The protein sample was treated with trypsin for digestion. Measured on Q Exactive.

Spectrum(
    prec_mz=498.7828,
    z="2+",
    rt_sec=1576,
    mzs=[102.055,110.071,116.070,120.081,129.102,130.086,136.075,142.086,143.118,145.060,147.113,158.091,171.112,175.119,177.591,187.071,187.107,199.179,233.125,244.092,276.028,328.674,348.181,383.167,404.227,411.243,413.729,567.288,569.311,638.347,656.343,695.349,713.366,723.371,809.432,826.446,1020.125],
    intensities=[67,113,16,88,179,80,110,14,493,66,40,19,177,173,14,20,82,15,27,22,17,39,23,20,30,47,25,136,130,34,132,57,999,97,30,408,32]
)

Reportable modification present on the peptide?
No, nothing to report.

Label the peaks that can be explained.
110.071 -> imm(H), 143.118 -> a2, 145.060 -> internal-GS, 158.091 -> y1-NH3, 171.112 -> b2, 175.119 -> y1, 328.674 -> y6 2+, 348.181 -> y7-H2O 2+, 383.167 -> internal-SGTH, 411.243 -> y3, 413.729 -> y8 2+, 569.311 -> y5, 656.343 -> y6, 695.349 -> y7-H2O, 713.366 -> y7, 723.371 -> b8, 809.432 -> y8-NH3, 826.446 -> y8

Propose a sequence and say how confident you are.
GIIGSGTHVR, 99%